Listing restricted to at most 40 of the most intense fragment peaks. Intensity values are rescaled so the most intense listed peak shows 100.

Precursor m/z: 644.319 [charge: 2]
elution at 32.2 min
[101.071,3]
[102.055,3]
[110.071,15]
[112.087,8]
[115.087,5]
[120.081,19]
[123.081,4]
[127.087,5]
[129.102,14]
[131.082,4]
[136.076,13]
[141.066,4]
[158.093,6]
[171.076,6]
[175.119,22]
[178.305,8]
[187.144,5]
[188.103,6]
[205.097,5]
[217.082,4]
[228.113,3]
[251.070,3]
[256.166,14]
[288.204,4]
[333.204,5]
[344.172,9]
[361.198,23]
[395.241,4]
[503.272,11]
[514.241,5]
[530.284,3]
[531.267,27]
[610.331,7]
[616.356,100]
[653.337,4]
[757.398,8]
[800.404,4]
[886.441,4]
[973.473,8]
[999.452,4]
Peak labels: nothing assigned
Top hit: unassigned
Precursor neutral mass: 1286.623 Da

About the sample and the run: Biological source: Scylla paramamosain. Digested with trypsin. MS instrument: Orbitrap Fusion Lumos | fragmentation: HCD.